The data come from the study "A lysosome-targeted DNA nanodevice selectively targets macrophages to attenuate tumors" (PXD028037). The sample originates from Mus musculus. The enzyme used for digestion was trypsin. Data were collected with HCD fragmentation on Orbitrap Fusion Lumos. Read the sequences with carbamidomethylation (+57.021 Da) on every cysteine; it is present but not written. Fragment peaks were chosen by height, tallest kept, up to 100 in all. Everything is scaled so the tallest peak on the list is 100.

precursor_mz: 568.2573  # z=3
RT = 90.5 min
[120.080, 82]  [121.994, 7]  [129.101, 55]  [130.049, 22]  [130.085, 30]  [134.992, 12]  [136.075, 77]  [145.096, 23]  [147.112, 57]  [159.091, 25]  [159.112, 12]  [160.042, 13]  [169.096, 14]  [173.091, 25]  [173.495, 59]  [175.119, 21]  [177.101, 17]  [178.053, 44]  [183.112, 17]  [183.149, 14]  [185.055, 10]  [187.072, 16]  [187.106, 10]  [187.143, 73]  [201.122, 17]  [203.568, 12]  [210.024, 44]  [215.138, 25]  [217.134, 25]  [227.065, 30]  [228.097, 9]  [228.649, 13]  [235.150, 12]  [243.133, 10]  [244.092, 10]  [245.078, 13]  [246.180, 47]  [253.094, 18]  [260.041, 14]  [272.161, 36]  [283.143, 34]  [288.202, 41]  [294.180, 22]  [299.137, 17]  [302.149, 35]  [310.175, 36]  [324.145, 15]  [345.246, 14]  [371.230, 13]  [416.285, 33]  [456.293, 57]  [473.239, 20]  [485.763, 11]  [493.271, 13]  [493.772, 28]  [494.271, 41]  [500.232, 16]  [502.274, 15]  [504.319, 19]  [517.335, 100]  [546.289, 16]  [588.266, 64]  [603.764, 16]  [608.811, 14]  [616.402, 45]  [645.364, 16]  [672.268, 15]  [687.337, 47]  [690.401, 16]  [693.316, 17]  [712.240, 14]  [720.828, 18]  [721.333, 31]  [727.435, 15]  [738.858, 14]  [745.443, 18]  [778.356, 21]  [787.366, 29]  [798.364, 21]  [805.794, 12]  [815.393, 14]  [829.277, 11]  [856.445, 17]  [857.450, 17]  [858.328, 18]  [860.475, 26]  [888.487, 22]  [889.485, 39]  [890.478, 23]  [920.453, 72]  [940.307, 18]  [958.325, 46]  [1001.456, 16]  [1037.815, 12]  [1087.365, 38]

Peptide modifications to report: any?
Yes, acetylation on the N-terminus.

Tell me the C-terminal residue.
K, lysine.

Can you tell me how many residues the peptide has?
15 residues long.

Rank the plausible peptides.
(+42.01)-SDQDHSMDEVTAVVK (high)

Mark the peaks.
147.112,y1
246.180,y2
345.246,y3
416.285,y4
517.335,y5
616.402,y6
745.443,y7
860.475,y8
787.366,y14^2
130.049,b1
245.078,b2
712.240,b6
958.325,b8
1087.365,b9
129.101,y1-H2O
130.085,y1-NH3
727.435,y7-H2O
721.333,y13-NH3^2
778.356,y14-H2O^2
227.065,b2-H2O
940.307,b8-H2O
272.161,int(VTA)
371.230,int(VTAV)

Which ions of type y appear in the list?
y1, y2, y3, y4, y5, y6, y7, y8 and y14.